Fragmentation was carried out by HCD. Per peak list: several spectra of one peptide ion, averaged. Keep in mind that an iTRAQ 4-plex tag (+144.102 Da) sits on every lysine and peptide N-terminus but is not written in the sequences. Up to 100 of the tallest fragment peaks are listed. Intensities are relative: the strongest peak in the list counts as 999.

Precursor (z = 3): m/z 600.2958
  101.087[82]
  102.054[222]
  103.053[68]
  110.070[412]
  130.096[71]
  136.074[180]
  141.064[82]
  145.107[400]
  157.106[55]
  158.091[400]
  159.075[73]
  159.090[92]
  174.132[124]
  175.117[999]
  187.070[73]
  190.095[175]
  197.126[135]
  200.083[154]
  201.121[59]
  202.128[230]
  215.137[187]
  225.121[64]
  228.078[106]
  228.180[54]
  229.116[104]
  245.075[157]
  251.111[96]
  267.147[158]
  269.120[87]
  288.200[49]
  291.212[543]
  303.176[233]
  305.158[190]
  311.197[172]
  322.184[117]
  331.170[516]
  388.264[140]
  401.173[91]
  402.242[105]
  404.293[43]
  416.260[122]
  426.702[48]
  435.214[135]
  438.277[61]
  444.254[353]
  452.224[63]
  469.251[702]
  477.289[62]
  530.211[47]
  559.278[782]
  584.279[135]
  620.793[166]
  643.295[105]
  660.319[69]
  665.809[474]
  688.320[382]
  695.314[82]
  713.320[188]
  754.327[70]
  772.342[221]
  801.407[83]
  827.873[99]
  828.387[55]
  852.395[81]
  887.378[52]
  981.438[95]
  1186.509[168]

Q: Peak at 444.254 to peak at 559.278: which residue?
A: The gap equals 115.024 and corresponds to aspartate (D), which has a residue mass of 115.027.

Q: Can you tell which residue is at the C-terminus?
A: R = arginine.

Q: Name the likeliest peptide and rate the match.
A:
1. GELDELEREDFFR [high]

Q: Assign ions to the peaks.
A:
* 102.05 = Imm-E
* 145.11 = cleaved tag
* 157.11 = y1-H2O
* 158.09 = y1-NH3
* 174.13 = a1
* 175.12 = y1
* 201.12 = internal-LD-CO
* 202.13 = b1
* 229.12 = internal-LD
* 245.08 = internal-DE
* 303.18 = a2
* 305.16 = y2-NH3
* 322.18 = y2
* 331.17 = b2
* 401.17 = internal-RED
* 416.26 = a3
* 426.70 = y6-NH3++
* 435.21 = y6++
* 444.25 = b3
* 452.22 = y3-NH3
* 469.25 = y3
* 530.21 = internal-ERED
* 559.28 = b4
* 584.28 = y4
* 620.79 = y9++
* 660.32 = a5
* 665.81 = b10++
* 688.32 = b5
* 695.31 = y5-H2O
* 713.32 = y5
* 801.41 = b6
* 852.40 = y6-NH3
* 981.44 = y7-NH3

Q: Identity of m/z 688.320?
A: You are looking at b5 at m/z 688.320, which corresponds to the first 5 residues (GELDE), charge 1+.

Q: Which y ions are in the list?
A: y1, y2, y3, y4, y5, y6 and y9.

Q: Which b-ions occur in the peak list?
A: b1, b2, b3, b4, b5, b6 and b10.